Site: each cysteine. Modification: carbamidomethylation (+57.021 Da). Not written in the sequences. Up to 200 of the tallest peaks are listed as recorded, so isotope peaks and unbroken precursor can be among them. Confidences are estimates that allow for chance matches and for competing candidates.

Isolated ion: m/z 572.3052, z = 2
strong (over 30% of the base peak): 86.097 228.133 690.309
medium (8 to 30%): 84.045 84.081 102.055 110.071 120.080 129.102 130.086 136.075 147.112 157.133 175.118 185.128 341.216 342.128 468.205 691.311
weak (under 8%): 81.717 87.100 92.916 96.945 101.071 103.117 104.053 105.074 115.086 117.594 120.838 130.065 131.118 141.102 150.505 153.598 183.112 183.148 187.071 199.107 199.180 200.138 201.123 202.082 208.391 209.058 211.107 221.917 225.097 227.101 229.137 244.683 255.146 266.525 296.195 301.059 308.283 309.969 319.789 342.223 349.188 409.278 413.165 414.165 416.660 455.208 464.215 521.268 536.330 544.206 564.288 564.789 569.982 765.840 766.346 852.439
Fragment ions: 84.045 (Imm-E-H2O) | 84.081 (Imm-K-NH3) | 86.097 (Imm-L/I) | 87.100 (Imm-L/I isotope) | 102.055 (Imm-E) | 104.053 (Imm-M) | 129.102 (y1-H2O) | 130.086 (y1-NH3) | 147.112 (y1) | 187.071 (internal DA) | 199.107 (internal PE-CO) | 200.138 (a2) | 211.107 (b2-NH3) | 227.101 (internal PE) | 228.133 (b2) | 229.137 (b2 isotope) | 341.216 (b3) | 342.128 (internal PED) | 342.223 (b3 isotope) | 349.188 (y3) | 413.165 (internal PEDA) | 414.165 (internal PEDA isotope) | 455.208 (internal LPED) | 464.215 (y4) | 544.206 (internal PEDAM) | 690.309 (y6) | 691.311 (y6 isotope)
Likeliest peptide: LNLLPEDAMK [confident]
Molecular formula: C50H86N12O16S
Calculated monoisotopic mass: 1142.6005 Da
Mass error: -4.1 ppm
Intensity explained: 58%
Bond coverage: 6 of 9
Source protein: DUF502 domain-containing protein (NITMOv2_0248, A0A0K2G7U6)
Protein's organism: Nitrospira moscoviensis
Observed mass: 1142.596 Da

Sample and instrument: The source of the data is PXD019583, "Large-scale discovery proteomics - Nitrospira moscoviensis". This sample is of Nitrospira moscoviensis origin. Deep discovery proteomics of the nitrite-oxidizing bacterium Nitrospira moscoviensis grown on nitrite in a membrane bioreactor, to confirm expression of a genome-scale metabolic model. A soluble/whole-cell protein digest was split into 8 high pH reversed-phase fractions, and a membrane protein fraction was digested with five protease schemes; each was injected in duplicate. Recorded for this sample: run type: fraction series; strain: M-1; genome: NZ_CP011801.1; material: cells; medium: NOB mineral salts medium with nitrite; setting: membrane bioreactor, steady state; extract: soluble protein fraction, high pH reversed-phase fractionated; fraction: high pH fraction 4. Digestion protease: trypsin. The instrument was Q Exactive.